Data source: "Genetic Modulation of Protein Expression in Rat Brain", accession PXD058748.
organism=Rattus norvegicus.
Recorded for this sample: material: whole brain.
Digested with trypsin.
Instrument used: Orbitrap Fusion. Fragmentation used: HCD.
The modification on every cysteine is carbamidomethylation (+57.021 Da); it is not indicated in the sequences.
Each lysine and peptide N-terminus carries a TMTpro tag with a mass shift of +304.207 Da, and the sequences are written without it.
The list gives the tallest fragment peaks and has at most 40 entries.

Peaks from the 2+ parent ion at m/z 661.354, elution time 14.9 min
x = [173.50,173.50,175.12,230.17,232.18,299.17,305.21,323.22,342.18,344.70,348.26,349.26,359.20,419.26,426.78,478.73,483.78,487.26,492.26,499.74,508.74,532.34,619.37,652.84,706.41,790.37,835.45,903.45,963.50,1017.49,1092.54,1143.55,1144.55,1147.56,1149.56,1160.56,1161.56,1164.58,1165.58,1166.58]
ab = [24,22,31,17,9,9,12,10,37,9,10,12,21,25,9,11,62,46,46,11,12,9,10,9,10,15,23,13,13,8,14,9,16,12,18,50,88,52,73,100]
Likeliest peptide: NISSEQPSR [99%]
Bond coverage: 7 of 8
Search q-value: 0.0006
From protein: SH2 domain-containing adapter protein D (Shd, A0A8I6ACG0)
Protein positions: 125-133
Peak annotations: {"487.26": "y4", "342.18": "y3-NH3", "175.12": "y1", "419.26": "b1", "835.45": "b5", "359.20": "y3", "790.37": "y7", "903.45": "y8", "963.50": "b6", "305.21": "intact tag", "619.37": "b3", "706.41": "b4", "652.84": "prec-NH3++", "532.34": "b2"}